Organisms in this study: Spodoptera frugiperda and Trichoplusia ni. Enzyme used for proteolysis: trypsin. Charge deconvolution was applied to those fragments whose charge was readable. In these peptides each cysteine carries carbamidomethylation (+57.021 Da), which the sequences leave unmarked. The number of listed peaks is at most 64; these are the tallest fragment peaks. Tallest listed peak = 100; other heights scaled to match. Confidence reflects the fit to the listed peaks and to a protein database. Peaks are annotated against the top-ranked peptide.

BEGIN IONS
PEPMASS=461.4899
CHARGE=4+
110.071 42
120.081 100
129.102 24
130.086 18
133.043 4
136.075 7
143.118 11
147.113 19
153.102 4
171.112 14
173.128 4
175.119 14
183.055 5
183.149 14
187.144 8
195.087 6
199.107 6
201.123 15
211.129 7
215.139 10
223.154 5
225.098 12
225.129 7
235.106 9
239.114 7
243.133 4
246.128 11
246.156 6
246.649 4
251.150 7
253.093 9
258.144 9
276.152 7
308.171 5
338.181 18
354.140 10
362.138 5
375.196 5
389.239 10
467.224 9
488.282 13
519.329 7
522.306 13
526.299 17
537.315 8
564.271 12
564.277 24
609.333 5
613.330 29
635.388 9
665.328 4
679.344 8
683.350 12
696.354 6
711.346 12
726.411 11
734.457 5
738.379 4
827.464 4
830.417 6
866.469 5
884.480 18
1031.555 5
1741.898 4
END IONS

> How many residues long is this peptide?
16 residues long.

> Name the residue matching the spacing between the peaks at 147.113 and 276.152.
Gap 129.039: glutamate (E), residue mass 129.043.

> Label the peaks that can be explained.
y1	147.113
y2	276.152
y3	389.239
y4	526.299
y5	613.330
y6	726.411
y7	827.464
y8	884.480
y9	1031.555
y15	1741.898
b2	199.107
b6	665.328
y1-H2O	129.102
y1-NH3	130.086
y2-H2O	258.144
y8-H2O	866.469
a2	171.112
int. LS-CO	173.128
int. LT-CO	187.144
int. LS	201.123
int. LT	215.139
int. HI-CO	223.154
int. SH	225.098
int. TH	239.114
int. IE	243.133
int. HI	251.150
int. HD	253.093
int. LSH	338.181
int. THD	354.140
int. LTHD	467.224
int. PLTHD	564.277
int. PLTHDF	711.346
immonium H	110.071
immonium F	120.081

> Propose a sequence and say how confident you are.
#1 TPLTHDFFGTLSHIEK 99%

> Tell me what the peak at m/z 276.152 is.
The signal at m/z 276.152 is annotated y2: the last 2 residues (EK), charge 1+.